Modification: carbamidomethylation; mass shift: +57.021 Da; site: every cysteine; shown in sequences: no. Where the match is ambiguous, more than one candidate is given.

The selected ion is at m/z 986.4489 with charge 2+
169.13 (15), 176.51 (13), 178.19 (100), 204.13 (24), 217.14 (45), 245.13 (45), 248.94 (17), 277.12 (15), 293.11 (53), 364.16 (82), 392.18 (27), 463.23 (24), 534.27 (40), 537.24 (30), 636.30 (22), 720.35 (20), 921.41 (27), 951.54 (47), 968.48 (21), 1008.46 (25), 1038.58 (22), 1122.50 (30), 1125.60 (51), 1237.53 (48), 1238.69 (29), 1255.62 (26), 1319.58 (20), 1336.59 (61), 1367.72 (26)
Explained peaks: 364.16 -> y3+, 1336.59 -> y12+, 293.11 -> internal-YE, 1237.53 -> y11+, 217.14 -> a2+, 245.13 -> b2+, 534.27 -> y5+, 537.24 -> b4+, 1122.50 -> y10+, 392.18 -> internal-YEV, 921.41 -> y8+, 1008.46 -> y9+, 463.23 -> y4+, 204.13 -> y2+, 636.30 -> b5+, 1319.58 -> y12-NH3+, 720.35 -> y6+
Proposed peptide: LMYEVVDNSSNWAVCGK - very high
Mods: only the fixed ones
Formula: C85H130N22O28S2
Mass error: -1.7 ppm
Matched intensity: 62%
Bonds covered: 12 of 16
Protein: Trafficking protein particle complex subunit 10 (TRAPPC10, P48553)
Order taken from the database: L1-M2, Y3-E4, S10-N11, G16-K17

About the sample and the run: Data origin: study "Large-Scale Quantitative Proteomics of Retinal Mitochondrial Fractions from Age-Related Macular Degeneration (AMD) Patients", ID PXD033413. Species: Homo sapiens. Conditions of this sample: material: retinal pigment epithelium, organelle-enriched fraction; clinical group: early AMD (Minnesota Grading System stage 2). Proteolytic enzyme: trypsin. The instrument in this experiment was Orbitrap Fusion Lumos.